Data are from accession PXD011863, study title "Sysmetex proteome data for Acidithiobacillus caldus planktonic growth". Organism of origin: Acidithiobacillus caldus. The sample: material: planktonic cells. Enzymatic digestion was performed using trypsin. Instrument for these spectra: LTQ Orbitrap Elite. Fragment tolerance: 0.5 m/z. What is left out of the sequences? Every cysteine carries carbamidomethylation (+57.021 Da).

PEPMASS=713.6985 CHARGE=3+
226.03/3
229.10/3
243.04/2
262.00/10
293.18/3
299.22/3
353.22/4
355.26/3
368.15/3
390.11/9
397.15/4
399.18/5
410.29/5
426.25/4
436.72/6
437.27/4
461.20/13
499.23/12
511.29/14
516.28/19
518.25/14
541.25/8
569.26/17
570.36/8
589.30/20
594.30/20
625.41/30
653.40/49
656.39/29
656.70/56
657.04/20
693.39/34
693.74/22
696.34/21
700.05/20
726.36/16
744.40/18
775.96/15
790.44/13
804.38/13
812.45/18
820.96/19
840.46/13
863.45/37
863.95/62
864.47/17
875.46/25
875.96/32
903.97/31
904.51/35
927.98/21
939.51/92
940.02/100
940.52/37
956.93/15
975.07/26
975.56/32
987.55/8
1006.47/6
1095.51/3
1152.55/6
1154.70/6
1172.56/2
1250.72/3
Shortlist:
1. GAVASLMAAVSTLLQHAGAGAAGD | very strong
PTMs: none
Chemical formula: C90H151N27O31S
Precursor error: -2.5 ppm
Share of listed intensity explained: 30%
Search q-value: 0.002
From protein: Chaperone protein DnaK (dnaK, A0A1E7YMD0)
Protein positions: 585-608
Taxon: Acidithiobacillus caldus
Precursor neutral mass: 2138.074 Da
Specificity: one end was not made by the enzyme
Stretches of unproven order: G1-V3, S5-L6, M7-T12, L14-Q15, G23-D24
Ion assignments: 262.00 [y3+]; 299.22 [b4+]; 368.15 [b5-H2O+]; 390.11 [y5+]; 461.20 [y6+]; 499.23 [b6+]; 518.25 [y7+]; 541.25 [y12++]; 589.30 [y8+]; 726.36 [y9+]; 744.40 [a9+]; 775.96 [b16++]; 820.96 [y18++]; 875.96 [b19++]; 903.97 [b20++]; 939.51 [b21++]; 956.93 [y21++]; 975.07 [b22++]; 1154.70 [b13-H2O+]; 1172.56 [b13+]